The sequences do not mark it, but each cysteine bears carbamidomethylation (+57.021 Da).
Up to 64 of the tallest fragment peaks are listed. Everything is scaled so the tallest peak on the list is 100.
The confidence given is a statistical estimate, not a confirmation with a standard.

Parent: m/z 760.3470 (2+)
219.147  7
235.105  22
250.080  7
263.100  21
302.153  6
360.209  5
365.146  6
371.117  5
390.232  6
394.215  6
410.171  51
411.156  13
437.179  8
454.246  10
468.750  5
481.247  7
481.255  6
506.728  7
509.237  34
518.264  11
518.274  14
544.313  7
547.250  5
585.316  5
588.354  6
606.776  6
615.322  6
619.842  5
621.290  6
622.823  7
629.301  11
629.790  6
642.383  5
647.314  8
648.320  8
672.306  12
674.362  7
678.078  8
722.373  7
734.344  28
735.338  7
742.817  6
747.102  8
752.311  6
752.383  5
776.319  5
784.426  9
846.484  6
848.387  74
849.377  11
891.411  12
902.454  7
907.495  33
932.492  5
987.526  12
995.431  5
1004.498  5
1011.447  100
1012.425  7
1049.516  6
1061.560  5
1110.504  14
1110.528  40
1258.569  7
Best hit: DFFVYNSETNQR [99%]
Formula: C67H94N18O23
Matched intensity: 54%
Bond coverage: 7 of 11
Protein: Uncharacterized protein (NEF87_004042, A0ABY6HY19)
Position in protein: 275-286
Taxon: Candidatus Lokiarchaeum
Precursor neutral mass: 1518.679 Da
Peak identities: 518.26 = y4; 647.31 = y5; 734.34 = y6; 848.39 = y7; 1011.45 = y8; 1110.53 = y9; 629.30 = y10 2+; 263.10 = b2; 410.17 = b3; 509.24 = b4; 672.31 = b5; 547.25 = y9-NH3 2+; 235.11 = a2; 481.25 = a4; 365.15 = int. YNS; 394.22 = int. FFV

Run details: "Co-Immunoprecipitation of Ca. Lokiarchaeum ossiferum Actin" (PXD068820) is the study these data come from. This one is from Candidatus Lokiarchaeum ossiferum. The sample: material: formaldehyde-crosslinked cell lysate; treatment: anti-Lokiactin antibody pull-down; extract: immunoprecipitation, on-bead digest. The protease here was trypsin. MS/MS acquired on timsTOF HT.